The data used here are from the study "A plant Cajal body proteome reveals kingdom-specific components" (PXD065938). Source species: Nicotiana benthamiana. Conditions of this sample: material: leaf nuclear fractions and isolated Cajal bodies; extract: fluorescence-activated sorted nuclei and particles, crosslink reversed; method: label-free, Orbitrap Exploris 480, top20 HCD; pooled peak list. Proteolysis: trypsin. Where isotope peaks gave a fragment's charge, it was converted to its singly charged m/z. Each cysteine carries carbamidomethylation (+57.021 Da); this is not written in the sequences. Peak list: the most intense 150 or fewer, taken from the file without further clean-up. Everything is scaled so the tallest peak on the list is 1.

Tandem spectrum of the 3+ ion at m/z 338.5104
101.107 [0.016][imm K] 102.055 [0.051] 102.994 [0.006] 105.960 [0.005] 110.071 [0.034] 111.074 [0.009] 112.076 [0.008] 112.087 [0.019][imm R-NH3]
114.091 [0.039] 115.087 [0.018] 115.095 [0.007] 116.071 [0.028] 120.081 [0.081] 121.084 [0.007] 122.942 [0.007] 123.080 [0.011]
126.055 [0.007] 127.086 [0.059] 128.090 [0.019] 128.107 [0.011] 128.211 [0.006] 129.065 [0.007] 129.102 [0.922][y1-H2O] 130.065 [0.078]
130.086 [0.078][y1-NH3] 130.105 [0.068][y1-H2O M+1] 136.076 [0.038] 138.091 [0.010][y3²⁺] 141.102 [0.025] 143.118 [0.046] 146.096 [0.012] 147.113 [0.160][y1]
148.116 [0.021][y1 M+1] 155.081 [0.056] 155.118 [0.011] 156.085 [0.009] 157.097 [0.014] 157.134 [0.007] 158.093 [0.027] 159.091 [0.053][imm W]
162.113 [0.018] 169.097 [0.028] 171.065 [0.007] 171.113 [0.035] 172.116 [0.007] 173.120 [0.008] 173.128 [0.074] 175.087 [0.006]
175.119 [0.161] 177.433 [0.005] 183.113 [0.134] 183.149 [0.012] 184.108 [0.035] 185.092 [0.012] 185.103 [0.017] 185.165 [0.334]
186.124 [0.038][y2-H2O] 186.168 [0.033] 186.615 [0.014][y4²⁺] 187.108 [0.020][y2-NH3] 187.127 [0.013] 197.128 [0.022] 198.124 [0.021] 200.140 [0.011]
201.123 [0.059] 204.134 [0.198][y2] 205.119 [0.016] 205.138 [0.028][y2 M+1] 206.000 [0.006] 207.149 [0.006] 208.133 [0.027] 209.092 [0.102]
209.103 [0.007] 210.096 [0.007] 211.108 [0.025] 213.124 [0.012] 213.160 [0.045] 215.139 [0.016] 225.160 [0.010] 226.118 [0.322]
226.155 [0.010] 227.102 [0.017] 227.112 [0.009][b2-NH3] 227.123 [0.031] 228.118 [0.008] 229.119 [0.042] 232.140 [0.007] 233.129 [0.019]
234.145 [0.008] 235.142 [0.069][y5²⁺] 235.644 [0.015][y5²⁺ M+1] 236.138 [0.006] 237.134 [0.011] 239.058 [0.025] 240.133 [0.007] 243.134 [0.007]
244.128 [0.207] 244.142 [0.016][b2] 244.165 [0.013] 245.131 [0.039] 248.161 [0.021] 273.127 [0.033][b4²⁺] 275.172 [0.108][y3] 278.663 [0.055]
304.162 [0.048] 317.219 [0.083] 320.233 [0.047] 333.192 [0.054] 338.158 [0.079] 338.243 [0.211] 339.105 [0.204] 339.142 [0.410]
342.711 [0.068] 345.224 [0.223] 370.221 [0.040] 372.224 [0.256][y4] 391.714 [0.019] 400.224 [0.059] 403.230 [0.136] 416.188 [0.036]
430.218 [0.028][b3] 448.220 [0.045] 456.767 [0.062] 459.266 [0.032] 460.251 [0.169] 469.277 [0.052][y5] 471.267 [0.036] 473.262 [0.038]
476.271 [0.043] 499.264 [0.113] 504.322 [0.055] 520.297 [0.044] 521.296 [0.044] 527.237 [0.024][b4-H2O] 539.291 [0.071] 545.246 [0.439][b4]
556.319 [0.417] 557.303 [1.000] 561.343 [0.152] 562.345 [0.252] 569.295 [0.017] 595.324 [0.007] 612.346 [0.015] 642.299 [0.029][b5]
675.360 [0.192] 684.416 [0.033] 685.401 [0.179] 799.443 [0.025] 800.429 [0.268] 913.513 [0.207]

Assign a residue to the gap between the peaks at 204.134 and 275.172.
The step is 71.038; alanine (A) has residue mass 71.037 and matches it.

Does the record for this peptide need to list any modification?
No modifications to list.

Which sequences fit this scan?
SRWDPPAGK [secure, 99%]

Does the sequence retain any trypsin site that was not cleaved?
missed=1; after R2.

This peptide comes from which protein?
Uncharacterized protein LOC104232798 (LOC104232798, A0A1U7X3W6, Nicotiana sylvestris), residues 26 to 34; the same sequence is also encoded elsewhere (other genes: 2).